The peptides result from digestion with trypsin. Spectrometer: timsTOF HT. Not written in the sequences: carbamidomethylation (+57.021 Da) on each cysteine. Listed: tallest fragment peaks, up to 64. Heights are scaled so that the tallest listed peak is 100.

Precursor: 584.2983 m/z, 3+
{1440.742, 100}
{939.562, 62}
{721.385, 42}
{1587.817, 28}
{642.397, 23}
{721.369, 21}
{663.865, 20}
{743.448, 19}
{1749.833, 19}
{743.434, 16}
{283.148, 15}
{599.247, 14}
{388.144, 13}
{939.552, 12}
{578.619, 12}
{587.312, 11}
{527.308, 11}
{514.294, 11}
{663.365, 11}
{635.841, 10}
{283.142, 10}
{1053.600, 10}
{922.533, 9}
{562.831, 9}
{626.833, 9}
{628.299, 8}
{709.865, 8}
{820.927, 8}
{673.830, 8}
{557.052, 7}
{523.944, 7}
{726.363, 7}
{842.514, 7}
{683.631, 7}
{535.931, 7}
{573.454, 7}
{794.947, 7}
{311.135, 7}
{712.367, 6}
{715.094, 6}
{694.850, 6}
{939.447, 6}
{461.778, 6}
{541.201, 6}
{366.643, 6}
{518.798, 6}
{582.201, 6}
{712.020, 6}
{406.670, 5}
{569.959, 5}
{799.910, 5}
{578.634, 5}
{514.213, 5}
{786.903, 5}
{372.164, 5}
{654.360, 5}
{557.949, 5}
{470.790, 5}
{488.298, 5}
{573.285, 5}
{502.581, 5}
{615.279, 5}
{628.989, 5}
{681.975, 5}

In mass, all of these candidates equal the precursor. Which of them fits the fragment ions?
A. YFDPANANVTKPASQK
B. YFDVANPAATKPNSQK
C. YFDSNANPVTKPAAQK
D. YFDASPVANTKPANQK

Choice C, YFDSNANPVTKPAAQK.

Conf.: very strong
Explained peaks: 514.294 [y5], 642.397 [y6], 743.448 [y7], 842.514 [y8], 939.562 [y9], 1053.600 [y10], 527.308 [y10 2+], 562.831 [y11 2+], 663.365 [y13 2+], 1440.742 [y14], 1587.817 [y15], 311.135 [b2], 922.533 [y9-NH3], 461.778 [y9-NH3 2+], 518.798 [y10-NH3 2+], 654.360 [y13-H2O 2+], 712.367 [y14-NH3 2+], 283.142 [a2], 578.619 [parent-NH3 3+]